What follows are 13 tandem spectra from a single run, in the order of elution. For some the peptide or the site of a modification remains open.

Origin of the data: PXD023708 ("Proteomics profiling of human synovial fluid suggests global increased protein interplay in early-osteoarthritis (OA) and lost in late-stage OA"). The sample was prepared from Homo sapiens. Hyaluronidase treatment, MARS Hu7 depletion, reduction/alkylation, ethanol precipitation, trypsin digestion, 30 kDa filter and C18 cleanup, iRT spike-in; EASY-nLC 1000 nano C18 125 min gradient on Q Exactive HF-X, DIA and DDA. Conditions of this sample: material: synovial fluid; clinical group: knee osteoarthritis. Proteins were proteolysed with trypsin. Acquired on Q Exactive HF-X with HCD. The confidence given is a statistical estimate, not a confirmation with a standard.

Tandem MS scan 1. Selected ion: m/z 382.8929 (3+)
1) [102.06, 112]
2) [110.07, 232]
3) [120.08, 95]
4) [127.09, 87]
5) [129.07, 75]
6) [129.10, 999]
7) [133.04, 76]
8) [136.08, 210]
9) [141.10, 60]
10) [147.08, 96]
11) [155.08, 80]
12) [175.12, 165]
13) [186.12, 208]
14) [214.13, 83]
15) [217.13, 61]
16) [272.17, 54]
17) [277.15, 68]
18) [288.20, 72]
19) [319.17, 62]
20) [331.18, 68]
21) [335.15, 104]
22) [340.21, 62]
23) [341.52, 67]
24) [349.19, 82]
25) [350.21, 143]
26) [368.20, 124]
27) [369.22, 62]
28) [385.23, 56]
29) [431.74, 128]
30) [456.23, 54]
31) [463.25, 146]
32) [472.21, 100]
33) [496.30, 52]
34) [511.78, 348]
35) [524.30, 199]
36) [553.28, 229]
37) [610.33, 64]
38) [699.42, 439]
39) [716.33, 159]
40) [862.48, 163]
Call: VGKYPK[+57.0215]ELR
Est. probability: 65%
Could also be: VGKYPKE[+57.0215]LR [5%]; another sequence or form [30%]
Fragment assignments (top candidate):
| m/z | ion |
|---|---|
| 102.06 | imm. E |
| 129.10 | a2 |
| 136.08 | imm. Y |
| 175.12 | y1 |
| 186.12 | internal-GK |
| 288.20 | y2 |
| 349.19 | internal-GKY |
| 350.21 | y5²⁺ |
| 431.74 | y6²⁺ |
| 524.30 | y8²⁺ |
| 699.42 | y5 |
| 862.48 | y6 |

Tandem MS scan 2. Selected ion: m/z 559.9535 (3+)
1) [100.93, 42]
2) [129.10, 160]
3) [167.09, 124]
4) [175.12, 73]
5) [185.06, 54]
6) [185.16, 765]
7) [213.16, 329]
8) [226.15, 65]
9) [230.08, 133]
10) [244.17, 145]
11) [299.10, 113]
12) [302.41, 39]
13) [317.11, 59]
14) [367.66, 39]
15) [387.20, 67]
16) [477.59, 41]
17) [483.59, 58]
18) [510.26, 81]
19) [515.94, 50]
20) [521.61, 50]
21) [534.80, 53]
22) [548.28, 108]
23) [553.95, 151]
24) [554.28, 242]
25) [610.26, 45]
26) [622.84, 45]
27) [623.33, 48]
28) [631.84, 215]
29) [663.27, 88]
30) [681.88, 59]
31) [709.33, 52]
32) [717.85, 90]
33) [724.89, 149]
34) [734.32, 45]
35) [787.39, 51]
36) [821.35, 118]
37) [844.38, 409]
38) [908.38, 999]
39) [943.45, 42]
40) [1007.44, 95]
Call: DNSVH[+57.0215]WERPQKPK
Est. probability: 40%
Could also be: another sequence or form [60%]
Fragment assignments:
| m/z | ion |
|---|---|
| 129.10 | y1-H2O |
| 226.15 | y2-H2O |
| 230.08 | b2 |
| 244.17 | y2 |
| 299.10 | b3-H2O |
| 317.11 | b3 |
| 483.59 | y11³⁺ |
| 521.61 | y12³⁺ |
| 534.80 | y8²⁺ |
| 553.95 | precursor-H2O³⁺ |
| 554.28 | precursor-NH3³⁺ |
| 610.26 | b5 |
| 622.84 | y9-H2O²⁺ |
| 623.33 | y9-NH3²⁺ |
| 631.84 | y9²⁺ |
| 709.33 | b11-NH3²⁺ |
| 717.85 | b11²⁺ |
| 724.89 | y11²⁺ |

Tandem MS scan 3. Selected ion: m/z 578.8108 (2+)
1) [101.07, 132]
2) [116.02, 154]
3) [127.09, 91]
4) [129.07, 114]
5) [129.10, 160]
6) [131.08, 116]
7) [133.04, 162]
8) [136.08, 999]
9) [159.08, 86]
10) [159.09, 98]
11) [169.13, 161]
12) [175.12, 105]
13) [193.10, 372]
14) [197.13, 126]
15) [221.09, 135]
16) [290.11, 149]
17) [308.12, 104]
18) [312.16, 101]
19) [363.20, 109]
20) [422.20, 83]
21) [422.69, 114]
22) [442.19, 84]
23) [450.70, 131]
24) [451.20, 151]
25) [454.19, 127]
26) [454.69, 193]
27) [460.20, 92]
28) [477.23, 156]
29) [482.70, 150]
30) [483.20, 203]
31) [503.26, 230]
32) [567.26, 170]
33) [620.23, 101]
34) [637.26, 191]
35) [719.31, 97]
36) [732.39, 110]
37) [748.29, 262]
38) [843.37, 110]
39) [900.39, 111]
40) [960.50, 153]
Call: PVDIC[+57.0215]TAKPR
Est. probability: 60%
Could also be: another sequence or form [40%]
Fragment assignments:
| m/z | ion |
|---|---|
| 133.04 | imm. C(cam) |
| 169.13 | a2 |
| 175.12 | y1 |
| 197.13 | b2 |
| 312.16 | b3 |
| 567.26 | b5-H2O |
| 732.39 | y6 |
| 960.50 | y8 |

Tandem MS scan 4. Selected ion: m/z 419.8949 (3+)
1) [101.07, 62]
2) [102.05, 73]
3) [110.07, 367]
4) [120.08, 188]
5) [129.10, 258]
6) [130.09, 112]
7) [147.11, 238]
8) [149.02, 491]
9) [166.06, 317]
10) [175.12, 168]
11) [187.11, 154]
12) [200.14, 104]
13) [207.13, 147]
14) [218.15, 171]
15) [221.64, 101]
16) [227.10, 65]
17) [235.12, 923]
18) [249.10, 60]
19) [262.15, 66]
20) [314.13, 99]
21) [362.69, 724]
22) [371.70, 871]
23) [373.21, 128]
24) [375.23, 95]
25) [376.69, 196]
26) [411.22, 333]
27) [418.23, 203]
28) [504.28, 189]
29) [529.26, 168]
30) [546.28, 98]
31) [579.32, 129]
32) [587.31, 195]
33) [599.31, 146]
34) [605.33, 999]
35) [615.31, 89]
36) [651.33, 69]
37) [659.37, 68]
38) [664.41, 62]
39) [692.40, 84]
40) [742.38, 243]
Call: VK[+58.0055]SPELQAEAK
Est. probability: 70%
Could also be: another sequence or form [30%]
Fragment assignments:
| m/z | ion |
|---|---|
| 101.07 | imm. Q |
| 102.05 | imm. E |
| 129.10 | y1-H2O |
| 130.09 | y1-NH3 |
| 147.11 | y1 |
| 187.11 | b3²⁺ |
| 200.14 | y2-H2O |
| 218.15 | y2 |
| 373.21 | b3 |
| 418.23 | y4 |
| 529.26 | y5-NH3 |
| 546.28 | y5 |
| 599.31 | b5 |
| 659.37 | y6 |

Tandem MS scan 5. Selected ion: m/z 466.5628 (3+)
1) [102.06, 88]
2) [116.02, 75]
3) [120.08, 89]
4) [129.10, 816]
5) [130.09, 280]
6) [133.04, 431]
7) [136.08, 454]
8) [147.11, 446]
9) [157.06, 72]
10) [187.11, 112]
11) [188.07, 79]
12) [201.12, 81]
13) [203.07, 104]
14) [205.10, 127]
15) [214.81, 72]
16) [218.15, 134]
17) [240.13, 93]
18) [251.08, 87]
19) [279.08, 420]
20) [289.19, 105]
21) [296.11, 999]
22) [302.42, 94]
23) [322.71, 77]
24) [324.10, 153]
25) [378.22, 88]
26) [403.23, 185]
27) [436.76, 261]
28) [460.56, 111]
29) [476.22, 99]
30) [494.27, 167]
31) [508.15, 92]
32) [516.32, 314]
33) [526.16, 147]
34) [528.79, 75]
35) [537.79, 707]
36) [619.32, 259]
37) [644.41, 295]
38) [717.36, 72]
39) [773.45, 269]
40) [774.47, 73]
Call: C[+57.0215]YSDVEKLNAAK
Est. probability: 99%
Theoretical neutral mass: 1396.6657 Da; Error: +0.6 ppm; From protein: Hemopexin (HPX, P02790); Protein's organism: Homo sapiens
Fragment assignments:
| m/z | ion |
|---|---|
| 102.06 | imm. E |
| 129.10 | y1-H2O |
| 130.09 | y1-NH3 |
| 133.04 | a1 |
| 136.08 | imm. Y |
| 147.11 | y1 |
| 201.12 | y2-NH3 |
| 203.07 | internal-SD |
| 218.15 | y2 |
| 289.19 | y3 |
| 296.11 | a2 |
| 322.71 | y6²⁺ |
| 324.10 | b2 |
| 378.22 | y7-H2O²⁺ |
| 403.23 | y4 |
| 436.76 | y8²⁺ |
| 460.56 | precursor-H2O³⁺ |
| 494.27 | y9²⁺ |
| 508.15 | b4-H2O |
| 516.32 | y5 |
| 526.16 | b4 |
| 528.79 | y10-H2O²⁺ |
| 537.79 | y10²⁺ |
| 619.32 | y11²⁺ |
| 644.41 | y6 |
| 773.45 | y7 |

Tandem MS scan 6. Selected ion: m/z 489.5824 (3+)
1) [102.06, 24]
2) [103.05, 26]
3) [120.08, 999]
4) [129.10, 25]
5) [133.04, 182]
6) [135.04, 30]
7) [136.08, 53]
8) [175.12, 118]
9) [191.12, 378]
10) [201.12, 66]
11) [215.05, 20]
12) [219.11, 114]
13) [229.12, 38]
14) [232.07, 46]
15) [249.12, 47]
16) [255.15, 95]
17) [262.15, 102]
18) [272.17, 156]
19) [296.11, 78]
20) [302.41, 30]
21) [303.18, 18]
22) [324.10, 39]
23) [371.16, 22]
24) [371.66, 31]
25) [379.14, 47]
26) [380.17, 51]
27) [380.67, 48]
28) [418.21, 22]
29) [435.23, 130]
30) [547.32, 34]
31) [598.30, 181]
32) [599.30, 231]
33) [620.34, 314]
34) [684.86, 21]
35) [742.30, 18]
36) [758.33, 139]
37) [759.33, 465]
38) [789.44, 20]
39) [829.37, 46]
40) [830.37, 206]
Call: FEGIAC[+57.0215]EISK[+57.0215]QK
Est. probability: 35%
Could also be: another sequence or form [65%]
Fragment assignments:
| m/z | ion |
|---|---|
| 102.06 | imm. E |
| 120.08 | imm. F |
| 129.10 | y1-H2O |
| 133.04 | imm. C(cam) |
| 249.12 | a2 |
| 547.32 | y4 |
| 789.44 | y6 |

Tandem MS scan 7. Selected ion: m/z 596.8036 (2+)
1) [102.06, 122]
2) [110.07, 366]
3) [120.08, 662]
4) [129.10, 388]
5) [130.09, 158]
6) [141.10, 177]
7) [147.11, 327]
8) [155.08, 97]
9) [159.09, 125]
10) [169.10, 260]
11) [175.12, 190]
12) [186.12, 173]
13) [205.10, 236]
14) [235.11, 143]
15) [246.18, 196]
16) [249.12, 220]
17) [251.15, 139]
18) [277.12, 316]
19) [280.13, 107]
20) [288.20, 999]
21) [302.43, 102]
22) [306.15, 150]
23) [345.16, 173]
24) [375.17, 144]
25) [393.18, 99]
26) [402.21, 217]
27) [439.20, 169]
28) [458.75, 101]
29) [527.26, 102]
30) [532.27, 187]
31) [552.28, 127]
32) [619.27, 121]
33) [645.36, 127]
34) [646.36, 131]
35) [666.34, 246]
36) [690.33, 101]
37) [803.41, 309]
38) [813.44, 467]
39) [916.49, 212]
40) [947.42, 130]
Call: FELHYQEVK
Est. probability: 99%
Theoretical neutral mass: 1191.5924 Da; Error: +0.2 ppm; From protein: Inter-alpha-trypsin inhibitor heavy chain H2 (ITIH2, P19823); Protein's organism: Homo sapiens
Fragment assignments:
| m/z | ion |
|---|---|
| 102.06 | imm. E |
| 110.07 | imm. H |
| 120.08 | imm. F |
| 129.10 | y1-H2O |
| 130.09 | y1-NH3 |
| 147.11 | y1 |
| 246.18 | y2 |
| 249.12 | a2 |
| 251.15 | internal-LH |
| 277.12 | b2 |
| 402.21 | y6²⁺ |
| 458.75 | y7²⁺ |
| 527.26 | b4 |
| 666.34 | y5 |
| 690.33 | b5 |
| 803.41 | y6 |
| 916.49 | y7 |
| 947.42 | b7 |

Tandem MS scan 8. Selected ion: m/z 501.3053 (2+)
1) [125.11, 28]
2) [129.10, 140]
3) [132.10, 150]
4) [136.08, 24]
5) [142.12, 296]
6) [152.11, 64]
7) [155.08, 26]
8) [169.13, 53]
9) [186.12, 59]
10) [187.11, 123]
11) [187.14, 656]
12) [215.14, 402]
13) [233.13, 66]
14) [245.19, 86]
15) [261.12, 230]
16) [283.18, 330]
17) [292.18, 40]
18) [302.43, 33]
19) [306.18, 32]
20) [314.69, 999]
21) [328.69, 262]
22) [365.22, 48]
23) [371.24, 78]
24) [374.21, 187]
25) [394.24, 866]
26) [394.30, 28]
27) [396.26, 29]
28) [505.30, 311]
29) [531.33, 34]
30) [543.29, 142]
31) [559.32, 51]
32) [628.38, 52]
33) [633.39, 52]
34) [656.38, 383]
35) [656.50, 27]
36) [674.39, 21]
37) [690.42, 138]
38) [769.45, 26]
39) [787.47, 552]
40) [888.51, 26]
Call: ITPGKPYIL
Est. probability: 99%
Theoretical neutral mass: 1000.5957 Da; Error: +0.3 ppm
Fragment assignments:
| m/z | ion |
|---|---|
| 132.10 | y1 |
| 136.08 | imm. Y |
| 155.08 | internal-PG |
| 186.12 | internal-GK |
| 187.14 | a2 |
| 215.14 | b2 |
| 233.13 | internal-PY-CO |
| 245.19 | y2 |
| 261.12 | internal-PY |
| 283.18 | internal-PGK |
| 374.21 | internal-PYI |
| 394.24 | y7²⁺ |
| 505.30 | y4 |
| 543.29 | internal-PGKPY |
| 633.39 | y5 |
| 656.38 | internal-PGKPYI |
| 690.42 | y6 |
| 787.47 | y7 |
| 888.51 | y8 |

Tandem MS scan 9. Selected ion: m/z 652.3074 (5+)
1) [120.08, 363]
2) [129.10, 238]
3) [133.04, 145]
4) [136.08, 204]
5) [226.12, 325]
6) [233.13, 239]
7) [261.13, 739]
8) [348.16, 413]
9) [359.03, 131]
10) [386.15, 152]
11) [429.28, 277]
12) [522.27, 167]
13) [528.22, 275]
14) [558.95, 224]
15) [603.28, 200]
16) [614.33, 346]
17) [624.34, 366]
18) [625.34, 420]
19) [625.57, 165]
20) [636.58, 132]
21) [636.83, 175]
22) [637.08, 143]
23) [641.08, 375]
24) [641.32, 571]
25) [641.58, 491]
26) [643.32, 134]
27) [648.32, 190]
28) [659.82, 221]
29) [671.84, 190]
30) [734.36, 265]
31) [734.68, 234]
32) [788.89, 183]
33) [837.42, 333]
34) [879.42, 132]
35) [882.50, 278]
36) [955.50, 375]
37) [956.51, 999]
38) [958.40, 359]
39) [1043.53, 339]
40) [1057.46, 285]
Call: KLYDYC[+57.0215]DVPQC[+57.0215]AAPSFDC[+57.0215]GKPQVEPK[+57.0215]K
Est. probability: 35%
Could also be: another sequence or form [65%]
Fragment assignments:
| m/z | ion |
|---|---|
| 120.08 | imm. F |
| 129.10 | y1-H2O |
| 133.04 | imm. C(cam) |
| 136.08 | imm. Y |
| 386.15 | internal-PQC[+57.0215] |
| 429.28 | y3 |
| 614.33 | y10²⁺ |
| 671.84 | y11²⁺ |
| 734.36 | y19³⁺ |
| 788.89 | y13²⁺ |
| 837.42 | y14²⁺ |
| 882.50 | y7 |
| 958.40 | b7 |
| 1057.46 | b8 |

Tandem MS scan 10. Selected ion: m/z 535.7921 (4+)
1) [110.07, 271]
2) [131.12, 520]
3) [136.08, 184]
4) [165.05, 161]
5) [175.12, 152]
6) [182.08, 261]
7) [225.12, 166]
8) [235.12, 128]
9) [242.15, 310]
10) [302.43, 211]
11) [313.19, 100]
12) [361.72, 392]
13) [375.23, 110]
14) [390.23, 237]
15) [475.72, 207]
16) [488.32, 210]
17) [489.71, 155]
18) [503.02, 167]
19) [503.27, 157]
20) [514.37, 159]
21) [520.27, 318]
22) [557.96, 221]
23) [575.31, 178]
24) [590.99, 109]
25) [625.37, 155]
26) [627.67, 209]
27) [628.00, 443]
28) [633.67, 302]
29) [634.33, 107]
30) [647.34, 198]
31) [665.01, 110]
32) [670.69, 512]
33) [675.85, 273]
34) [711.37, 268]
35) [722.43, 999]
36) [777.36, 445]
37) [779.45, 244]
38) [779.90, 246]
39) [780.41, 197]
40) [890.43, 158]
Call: no peptide assigned

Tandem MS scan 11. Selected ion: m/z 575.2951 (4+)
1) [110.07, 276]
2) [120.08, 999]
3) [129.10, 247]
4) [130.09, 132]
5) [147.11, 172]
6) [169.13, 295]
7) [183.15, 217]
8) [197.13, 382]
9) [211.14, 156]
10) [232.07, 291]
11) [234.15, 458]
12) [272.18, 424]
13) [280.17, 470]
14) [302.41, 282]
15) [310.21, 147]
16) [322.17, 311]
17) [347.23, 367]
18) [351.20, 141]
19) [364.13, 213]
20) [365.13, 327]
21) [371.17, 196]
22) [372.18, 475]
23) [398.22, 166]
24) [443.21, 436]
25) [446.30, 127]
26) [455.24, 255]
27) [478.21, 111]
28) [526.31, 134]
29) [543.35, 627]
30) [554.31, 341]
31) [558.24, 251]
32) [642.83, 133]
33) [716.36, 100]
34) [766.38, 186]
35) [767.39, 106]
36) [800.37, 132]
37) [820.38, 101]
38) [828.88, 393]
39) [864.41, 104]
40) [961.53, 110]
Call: FLH[+57.0215]VPDTFEGHFDGVPVISK
Est. probability: 50%
Could also be: [+57.0215]-FLHVPDTFEGHFDGVPVISK [20%]; another sequence or form [30%]
Fragment assignments (top candidate):
| m/z | ion |
|---|---|
| 110.07 | imm. H |
| 120.08 | imm. F |
| 129.10 | y1-H2O |
| 130.09 | y1-NH3 |
| 147.11 | y1 |
| 169.13 | internal-VP-CO |
| 197.13 | internal-VP |
| 234.15 | y2 |
| 272.18 | y5²⁺ |
| 310.21 | internal-PVI |
| 347.23 | y3 |
| 446.30 | y4 |
| 455.24 | b3 |
| 526.31 | a4 |
| 543.35 | y5 |
| 554.31 | b4 |
| 642.83 | y12²⁺ |
| 716.36 | y13²⁺ |
| 800.37 | b13²⁺ |
| 828.88 | b14²⁺ |
| 864.41 | y16-NH3²⁺ |
| 961.53 | y9 |

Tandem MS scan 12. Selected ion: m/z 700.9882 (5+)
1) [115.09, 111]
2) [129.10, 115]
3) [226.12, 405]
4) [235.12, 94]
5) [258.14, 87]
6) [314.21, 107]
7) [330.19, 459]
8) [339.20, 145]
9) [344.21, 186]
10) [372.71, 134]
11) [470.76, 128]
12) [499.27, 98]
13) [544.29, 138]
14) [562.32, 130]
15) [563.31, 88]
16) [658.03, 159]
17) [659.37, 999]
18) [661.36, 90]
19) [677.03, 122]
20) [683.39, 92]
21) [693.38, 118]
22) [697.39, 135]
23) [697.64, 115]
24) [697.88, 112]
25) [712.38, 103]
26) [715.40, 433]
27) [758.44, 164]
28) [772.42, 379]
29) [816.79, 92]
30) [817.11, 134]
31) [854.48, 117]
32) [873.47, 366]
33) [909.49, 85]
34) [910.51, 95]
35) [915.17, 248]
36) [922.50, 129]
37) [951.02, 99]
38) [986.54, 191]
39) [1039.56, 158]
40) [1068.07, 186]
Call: KKTDELPQLVTLPH[+57.0215]PNLHGPEILDVPSTVQK
Est. probability: 25%
Could also be: KKTDELPQLVTLPHPNLH[+57.0215]GPEILDVPSTVQK [5%]; another sequence or form [70%]
Fragment assignments (top candidate):
| m/z | ion |
|---|---|
| 129.10 | b2²⁺ |
| 226.12 | internal-PQ |
| 258.14 | y2-NH3 |
| 330.19 | y6²⁺ |
| 339.20 | internal-LPQ |
| 470.76 | b8²⁺ |
| 562.32 | y5 |
| 659.37 | y6 |
| 697.39 | precursor-H2O⁵⁺ |
| 712.38 | y19³⁺ |
| 715.40 | b6 |
| 758.44 | y7 |
| 854.48 | y23³⁺ |
| 873.47 | y8 |
| 915.17 | b24³⁺ |
| 922.50 | y17²⁺ |
| 986.54 | y9 |
| 1068.07 | y19²⁺ |

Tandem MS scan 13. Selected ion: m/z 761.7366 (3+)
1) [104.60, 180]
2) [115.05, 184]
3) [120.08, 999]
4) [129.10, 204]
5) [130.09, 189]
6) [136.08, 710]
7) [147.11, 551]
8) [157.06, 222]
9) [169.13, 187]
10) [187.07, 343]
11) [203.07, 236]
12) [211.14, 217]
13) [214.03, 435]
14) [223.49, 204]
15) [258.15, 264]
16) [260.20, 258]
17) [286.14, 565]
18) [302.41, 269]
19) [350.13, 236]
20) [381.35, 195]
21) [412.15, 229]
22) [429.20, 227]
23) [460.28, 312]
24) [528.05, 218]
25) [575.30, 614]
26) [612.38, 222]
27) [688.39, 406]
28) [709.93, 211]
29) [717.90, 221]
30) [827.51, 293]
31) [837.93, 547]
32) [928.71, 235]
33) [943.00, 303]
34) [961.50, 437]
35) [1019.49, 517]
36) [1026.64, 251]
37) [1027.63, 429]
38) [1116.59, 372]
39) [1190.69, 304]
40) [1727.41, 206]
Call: GEVLPLPEANFPSFPLPHH[+57.0215]K
Est. probability: 20%
Could also be: GEVLPLPEANFPSFPLPH[+57.0215]HK [20%]; another sequence or form [60%]
Fragment assignments (top candidate):
| m/z | ion |
|---|---|
| 120.08 | imm. F |
| 129.10 | y1-H2O |
| 130.09 | y1-NH3 |
| 147.11 | y1 |
| 187.07 | b2 |
| 258.15 | a3 |
| 286.14 | b3 |
| 429.20 | internal-PHH[+57.0215] |
| 575.30 | y4 |
| 688.39 | y5 |
| 837.93 | y14²⁺ |
| 943.00 | y16²⁺ |
| 1116.59 | y9 |